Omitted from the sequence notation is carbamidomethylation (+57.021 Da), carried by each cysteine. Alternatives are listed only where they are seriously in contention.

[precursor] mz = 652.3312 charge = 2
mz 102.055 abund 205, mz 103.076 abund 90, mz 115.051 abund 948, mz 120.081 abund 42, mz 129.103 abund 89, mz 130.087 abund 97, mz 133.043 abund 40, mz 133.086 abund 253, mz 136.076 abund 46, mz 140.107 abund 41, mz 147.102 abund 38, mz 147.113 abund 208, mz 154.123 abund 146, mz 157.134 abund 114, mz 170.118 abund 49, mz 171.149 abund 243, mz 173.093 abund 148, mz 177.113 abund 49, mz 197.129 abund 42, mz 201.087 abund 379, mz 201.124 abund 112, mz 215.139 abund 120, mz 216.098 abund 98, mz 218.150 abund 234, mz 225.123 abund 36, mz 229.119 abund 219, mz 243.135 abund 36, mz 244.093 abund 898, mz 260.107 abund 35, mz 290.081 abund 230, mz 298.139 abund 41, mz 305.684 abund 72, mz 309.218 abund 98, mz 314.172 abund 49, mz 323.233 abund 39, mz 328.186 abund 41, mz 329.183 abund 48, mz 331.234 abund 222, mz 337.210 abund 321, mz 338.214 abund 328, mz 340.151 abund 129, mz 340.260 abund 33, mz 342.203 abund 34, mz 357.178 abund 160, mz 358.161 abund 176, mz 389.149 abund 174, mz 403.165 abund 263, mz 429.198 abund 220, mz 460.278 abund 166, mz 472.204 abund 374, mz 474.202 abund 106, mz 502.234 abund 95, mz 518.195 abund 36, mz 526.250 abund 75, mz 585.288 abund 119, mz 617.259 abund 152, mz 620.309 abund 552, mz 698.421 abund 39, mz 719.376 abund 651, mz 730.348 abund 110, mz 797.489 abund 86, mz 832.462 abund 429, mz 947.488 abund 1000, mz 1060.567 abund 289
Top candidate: [+43.0058]-AEIDLVCELAK (confidence 90%)
Chemical formula: C55H94N14O20S
Theoretical neutral mass: 1302.6490 Da
Precursor mass error: -0.8 ppm
Share of listed intensity explained: 72%
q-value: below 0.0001
Measured neutral mass: 1302.648 Da
Ions assigned: 147.113: y1 +K, 218.150: y2 +A, 331.234: y3 +L, 460.278: y4 +E, 620.309: y5 +C, 719.376: y6 +V, 832.462: y7 +L, 947.488: y8 +D, 1060.567: y9 +I, 115.051: b1 +[+43.0058]-A, 244.093: b2 +E, 357.178: b3 +I, 472.204: b4 +D, 585.288: b5 +L, 129.103: y1-H2O, 130.087: y1-NH3, 201.124: y2-NH3, 216.098: a2, 329.183: a3, 215.139: int. EI-CO, 225.123: int. EI-H2O, 229.119: int. ID, 243.135: int. EI, 260.107: int. VC, 290.081: int. CE, 314.172: int. ELA, 328.186: int. DLV, 340.151: int. EID-H2O, 342.203: int. IDL, 358.161: int. EID, 389.149: int. VCE, 403.165: int. CEL, 474.202: int. CELA, 502.234: int. LVCE, 102.055: imm E, 133.043: imm C(cam)

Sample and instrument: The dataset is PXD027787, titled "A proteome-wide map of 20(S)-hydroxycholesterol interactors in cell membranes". Organism: Mus musculus. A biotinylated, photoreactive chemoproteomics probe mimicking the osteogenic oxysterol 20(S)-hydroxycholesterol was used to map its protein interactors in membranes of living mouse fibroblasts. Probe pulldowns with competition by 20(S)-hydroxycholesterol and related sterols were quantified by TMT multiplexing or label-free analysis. Experimental condition: strain: NIH3T3; material: cell lysate; extract: biotinylated 20(S)-hydroxycholesterol probe pulldown. Digestion protease: trypsin. How were the ions fragmented? By HCD.